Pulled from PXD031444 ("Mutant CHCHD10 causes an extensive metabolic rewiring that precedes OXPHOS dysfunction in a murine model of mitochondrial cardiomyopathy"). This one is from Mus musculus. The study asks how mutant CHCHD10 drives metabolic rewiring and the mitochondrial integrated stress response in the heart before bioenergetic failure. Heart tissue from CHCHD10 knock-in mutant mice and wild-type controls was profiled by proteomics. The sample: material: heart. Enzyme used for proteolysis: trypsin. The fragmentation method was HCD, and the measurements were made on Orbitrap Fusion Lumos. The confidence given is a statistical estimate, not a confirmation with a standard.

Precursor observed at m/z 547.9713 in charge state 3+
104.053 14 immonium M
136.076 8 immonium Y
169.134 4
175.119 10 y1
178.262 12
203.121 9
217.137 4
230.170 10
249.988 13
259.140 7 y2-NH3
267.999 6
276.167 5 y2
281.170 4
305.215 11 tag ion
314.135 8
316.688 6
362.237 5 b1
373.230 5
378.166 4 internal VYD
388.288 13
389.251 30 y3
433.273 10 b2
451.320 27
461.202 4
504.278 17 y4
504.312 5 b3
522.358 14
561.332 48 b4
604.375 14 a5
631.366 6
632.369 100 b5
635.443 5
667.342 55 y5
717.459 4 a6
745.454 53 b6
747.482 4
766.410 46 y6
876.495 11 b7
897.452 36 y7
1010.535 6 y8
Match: [TMTpro]-GAAGALMVYDITR
ID confidence: confident
Calculated monoisotopic mass: 1640.8881 Da
Share of listed intensity explained: 76%
Cleavages seen: 12 of 12
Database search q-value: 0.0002
Protein: Ras-related protein Rab-14 (Rab14, Q91V41)
Taxon: Mus musculus
Measured neutral mass: 1640.892 Da